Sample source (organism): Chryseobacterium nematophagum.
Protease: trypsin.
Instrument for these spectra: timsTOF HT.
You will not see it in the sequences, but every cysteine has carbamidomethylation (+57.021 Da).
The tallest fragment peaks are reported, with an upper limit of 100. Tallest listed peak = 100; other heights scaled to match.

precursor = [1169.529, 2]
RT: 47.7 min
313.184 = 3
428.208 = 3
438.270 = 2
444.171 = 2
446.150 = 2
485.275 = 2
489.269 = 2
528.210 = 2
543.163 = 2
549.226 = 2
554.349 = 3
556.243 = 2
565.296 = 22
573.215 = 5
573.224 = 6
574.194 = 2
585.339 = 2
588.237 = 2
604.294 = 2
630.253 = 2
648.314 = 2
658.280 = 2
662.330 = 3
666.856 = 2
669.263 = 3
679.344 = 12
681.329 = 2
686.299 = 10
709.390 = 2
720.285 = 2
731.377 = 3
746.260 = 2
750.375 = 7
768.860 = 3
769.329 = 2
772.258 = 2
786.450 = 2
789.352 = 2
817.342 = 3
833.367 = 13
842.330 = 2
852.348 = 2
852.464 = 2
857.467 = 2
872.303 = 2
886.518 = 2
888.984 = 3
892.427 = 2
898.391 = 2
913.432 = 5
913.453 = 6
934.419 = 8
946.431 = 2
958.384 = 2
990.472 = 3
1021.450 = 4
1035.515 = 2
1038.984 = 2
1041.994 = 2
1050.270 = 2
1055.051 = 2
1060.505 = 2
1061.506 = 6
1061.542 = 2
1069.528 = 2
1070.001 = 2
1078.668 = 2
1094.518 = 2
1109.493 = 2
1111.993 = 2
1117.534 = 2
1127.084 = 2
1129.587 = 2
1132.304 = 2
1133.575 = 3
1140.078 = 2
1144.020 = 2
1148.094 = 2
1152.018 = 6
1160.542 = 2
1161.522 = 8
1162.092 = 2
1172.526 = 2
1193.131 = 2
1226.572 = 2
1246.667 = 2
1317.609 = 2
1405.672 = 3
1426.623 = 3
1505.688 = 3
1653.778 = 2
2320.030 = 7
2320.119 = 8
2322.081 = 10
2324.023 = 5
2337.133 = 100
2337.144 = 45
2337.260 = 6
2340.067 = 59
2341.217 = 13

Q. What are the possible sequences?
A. VNDDELFTSEQFYANPASYK 99%

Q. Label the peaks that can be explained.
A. y5 565.296, b7 833.367, y6 679.344, b6 686.299, b8 934.419, y7 750.375, y8 913.432, b5 573.215, b9 1021.450, y13 1505.688, b6-NH3 669.263, y9 1060.505, prec-H2O++ 1160.542, b4 444.171, y11 1317.609

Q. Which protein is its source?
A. RagB/SusD family nutrient uptake outer membrane protein (D1632_09150, A0A3M7LBT6), residues 30 to 49.

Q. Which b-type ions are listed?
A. b4, b5, b6, b7, b8 and b9.